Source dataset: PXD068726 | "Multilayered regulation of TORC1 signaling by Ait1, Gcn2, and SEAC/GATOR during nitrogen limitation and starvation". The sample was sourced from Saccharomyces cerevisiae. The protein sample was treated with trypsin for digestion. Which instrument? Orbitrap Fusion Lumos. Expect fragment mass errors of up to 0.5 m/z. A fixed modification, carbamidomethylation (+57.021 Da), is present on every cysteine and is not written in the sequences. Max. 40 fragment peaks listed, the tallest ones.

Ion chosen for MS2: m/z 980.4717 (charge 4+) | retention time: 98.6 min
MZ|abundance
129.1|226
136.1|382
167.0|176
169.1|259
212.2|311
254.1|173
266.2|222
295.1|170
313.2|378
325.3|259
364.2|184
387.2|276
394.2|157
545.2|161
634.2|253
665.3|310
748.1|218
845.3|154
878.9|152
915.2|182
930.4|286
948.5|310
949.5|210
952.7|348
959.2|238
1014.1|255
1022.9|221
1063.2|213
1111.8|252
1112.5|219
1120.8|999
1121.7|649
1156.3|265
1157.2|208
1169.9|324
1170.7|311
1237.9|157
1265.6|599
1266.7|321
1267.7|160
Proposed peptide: ASLDYDPSVPNTSYAPVQSAS[Phospho]PVVKPTDNTSSSSNKK
Match confidence: 0.70
Other possibilities: ASLDYDPSVPNTSYAPVQS[Phospho]ASPVVKPTDNTSSSSNKK, probability 0.15
Protein match: Tricalbin-3 (TCB3, Q03640)
Peak assignments, assuming the first: 136.1 is imm Y; 254.1 is b(3)-H2O; 387.2 is b(4); 665.3 is b(6); 845.3 is y(16)++; 930.4 is b(9)-H2O; 948.5 is b(9); 949.5 is b(9) isotope; 952.7 is y(9); 1112.5 is y(21)-NH3++ or y(21)-H2O++; 1120.8 is y(22)-H3PO4++ or y(21)++; 1156.3 is y(23)-H3PO4++; 1169.9 is y(22)++; 1237.9 is y(24)-H3PO4++; 1265.6 is y(12); 1266.7 is y(12) isotope